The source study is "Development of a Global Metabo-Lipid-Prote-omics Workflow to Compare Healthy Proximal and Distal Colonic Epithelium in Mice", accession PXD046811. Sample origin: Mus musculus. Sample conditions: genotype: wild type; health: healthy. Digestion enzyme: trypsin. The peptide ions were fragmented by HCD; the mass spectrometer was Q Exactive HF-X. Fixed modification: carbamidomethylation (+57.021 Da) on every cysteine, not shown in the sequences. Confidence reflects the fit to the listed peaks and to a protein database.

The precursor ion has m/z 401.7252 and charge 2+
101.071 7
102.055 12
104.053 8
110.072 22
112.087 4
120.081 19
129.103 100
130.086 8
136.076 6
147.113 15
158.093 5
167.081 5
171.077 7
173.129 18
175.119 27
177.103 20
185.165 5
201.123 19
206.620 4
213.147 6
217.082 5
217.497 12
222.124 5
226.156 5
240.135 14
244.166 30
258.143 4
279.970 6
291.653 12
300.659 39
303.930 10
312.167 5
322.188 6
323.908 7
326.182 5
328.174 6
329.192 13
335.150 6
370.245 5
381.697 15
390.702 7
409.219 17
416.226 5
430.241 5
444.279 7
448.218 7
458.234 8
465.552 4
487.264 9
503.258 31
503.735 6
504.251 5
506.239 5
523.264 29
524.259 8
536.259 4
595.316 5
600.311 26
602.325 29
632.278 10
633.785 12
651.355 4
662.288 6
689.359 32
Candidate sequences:
  ISVSSPGR, probability 99%
PTMs: none
Molecular formula: C33H59N11O12
Explained intensity: 23%
Bond coverage: 6 of 7
From protein: Protein phosphatase 1 regulatory subunit 37 (Ppp1r37, Q8BKR5)
Measured neutral mass: 801.436 Da
Stretches of unproven order: P6-G7
Peak annotations: 112.087 is imm R-NH3 | 158.093 is y1-NH3 | 173.129 is a2 | 175.119 is y1 | 201.123 is b2 | 312.167 is y3-NH3 | 329.192 is y3 | 416.226 is y4 | 503.258 is y5 | 602.325 is y6 | 689.359 is y7